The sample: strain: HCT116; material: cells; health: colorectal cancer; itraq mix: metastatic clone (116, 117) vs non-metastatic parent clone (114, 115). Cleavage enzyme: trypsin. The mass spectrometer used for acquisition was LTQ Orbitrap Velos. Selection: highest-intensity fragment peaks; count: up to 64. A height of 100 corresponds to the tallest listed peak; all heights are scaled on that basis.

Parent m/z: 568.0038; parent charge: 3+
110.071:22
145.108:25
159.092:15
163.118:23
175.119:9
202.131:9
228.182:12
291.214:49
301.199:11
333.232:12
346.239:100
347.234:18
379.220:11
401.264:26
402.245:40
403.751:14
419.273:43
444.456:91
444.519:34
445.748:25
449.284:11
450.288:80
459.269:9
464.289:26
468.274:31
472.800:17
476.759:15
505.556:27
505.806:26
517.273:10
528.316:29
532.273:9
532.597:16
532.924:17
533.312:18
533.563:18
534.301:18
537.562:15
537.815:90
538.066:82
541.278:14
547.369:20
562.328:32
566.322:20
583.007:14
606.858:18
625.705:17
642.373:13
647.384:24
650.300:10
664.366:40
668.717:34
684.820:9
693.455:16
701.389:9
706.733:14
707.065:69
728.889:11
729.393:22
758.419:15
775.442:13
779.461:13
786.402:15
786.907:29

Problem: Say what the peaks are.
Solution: y1 = 291.214; y2 = 419.273; y3 = 534.301; y4 = 647.384; y5 = 775.442; b3 = 693.455; b3++ = 347.234; b5++ = 464.289; b6++ = 528.316; b8++ = 642.373; y2-H2O = 401.264; y2-NH3 = 402.245; y3-NH3 = 517.273; y5-NH3 = 758.419; y5-H2O++ = 379.220; precursor-NH3+++ = 562.328; imm(H) = 110.071; intact tag = 145.108

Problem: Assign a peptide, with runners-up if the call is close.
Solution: (+144.10)-IK(+144.10)YPHQLDQK(+144.10)
Probability: 99%

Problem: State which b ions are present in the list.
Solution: b3, b5, b6 and b8.

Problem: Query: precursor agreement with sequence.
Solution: The calculated m/z comes out at 568.0052, for an error of -2.5 ppm.

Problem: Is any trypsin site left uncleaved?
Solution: 1, after K2.